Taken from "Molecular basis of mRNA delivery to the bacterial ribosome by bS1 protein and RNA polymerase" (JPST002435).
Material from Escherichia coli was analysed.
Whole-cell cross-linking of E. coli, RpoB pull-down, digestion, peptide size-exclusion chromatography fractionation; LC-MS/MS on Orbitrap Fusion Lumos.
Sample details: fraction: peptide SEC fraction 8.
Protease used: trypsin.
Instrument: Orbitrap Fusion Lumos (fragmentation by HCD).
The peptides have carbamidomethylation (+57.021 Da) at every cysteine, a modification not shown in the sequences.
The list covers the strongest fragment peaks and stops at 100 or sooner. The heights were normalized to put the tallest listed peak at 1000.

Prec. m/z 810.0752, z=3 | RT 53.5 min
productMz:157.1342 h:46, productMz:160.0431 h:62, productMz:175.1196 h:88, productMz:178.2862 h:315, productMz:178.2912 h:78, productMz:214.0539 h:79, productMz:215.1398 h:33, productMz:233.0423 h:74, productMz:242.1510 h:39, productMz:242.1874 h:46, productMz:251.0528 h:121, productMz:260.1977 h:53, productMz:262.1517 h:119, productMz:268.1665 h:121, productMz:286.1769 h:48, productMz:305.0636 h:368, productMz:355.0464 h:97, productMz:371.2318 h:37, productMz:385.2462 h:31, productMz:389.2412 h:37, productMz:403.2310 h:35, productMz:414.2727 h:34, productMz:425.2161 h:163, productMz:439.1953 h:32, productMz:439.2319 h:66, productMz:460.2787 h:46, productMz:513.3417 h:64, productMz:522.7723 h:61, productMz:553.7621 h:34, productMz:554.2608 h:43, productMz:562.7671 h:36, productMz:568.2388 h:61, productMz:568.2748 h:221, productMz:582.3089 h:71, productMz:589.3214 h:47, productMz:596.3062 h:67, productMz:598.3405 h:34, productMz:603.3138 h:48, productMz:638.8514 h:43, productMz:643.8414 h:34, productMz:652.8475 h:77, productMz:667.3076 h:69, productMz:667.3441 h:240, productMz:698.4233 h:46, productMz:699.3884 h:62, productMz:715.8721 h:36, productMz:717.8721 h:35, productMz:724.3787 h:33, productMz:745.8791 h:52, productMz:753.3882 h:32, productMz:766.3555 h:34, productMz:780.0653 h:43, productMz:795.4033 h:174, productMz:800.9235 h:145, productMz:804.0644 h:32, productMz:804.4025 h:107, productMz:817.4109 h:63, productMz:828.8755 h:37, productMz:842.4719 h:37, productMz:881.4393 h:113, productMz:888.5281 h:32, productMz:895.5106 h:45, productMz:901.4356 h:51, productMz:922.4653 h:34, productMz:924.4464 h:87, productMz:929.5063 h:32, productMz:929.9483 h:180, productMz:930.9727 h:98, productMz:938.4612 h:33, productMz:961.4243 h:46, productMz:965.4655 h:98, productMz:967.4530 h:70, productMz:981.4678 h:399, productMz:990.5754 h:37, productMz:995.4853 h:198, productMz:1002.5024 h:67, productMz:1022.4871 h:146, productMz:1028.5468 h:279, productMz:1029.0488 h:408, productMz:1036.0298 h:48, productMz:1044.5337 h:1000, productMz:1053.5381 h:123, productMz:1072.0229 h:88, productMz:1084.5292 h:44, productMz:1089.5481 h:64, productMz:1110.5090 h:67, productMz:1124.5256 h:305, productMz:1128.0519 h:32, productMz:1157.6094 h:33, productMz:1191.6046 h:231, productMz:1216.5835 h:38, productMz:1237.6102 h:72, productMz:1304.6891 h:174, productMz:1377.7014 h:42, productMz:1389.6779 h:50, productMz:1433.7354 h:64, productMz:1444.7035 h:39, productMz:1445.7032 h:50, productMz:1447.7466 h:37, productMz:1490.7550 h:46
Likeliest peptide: KATIVNAGSSDFLE[+14.0157]GEQVE[+14.0157]YSR
Est. probability: 50%
Close rivals: KATIVNAGSSDFLEGE[+14.0157]QVE[+14.0157]YSR, probability 40%
The peaks do not settle the modification site.
Protein: DNA-directed RNA polymerase subunit beta' (rpoC, P0A8T8) | Position in protein: 1263-1284 | Observed mass: 2427.204 Da
Annotated peaks (first sequence): {"y1": 175.1196, "y2": 262.1517, "y3": 425.2161, "y4": 568.2748, "y5": 667.3441, "y6": 795.4033, "y7": 924.4464, "y8": 981.4678, "y9": 1124.5256, "y9++": 562.7671, "y10": 1237.6102, "b4": 414.2727, "b5": 513.3417, "b7": 698.4233, "b9": 842.4719, "b10": 929.5063, "b11": 1044.5337, "b11++": 522.7723, "b12": 1191.6046, "b12++": 596.3062, "b13": 1304.6891, "b13++": 652.8475, "b14": 1447.7466, "b14++": 724.3787, "b16++": 817.4109, "b17++": 881.4393, "b18++": 930.9727, "b19++": 1002.5024, "y9-H2O++": 553.7621, "y14-NH3++": 828.8755, "b13-H2O++": 643.8414, "b18-NH3++": 922.4653, "p-H2O+++": 804.0644, "p-NH3+++": 804.4025, "internal TI": 215.1398, "internal ATI-H2O": 268.1665, "internal ATI": 286.1769, "internal ATIV": 385.2462, "y9-H2O++ isotope": 554.2608}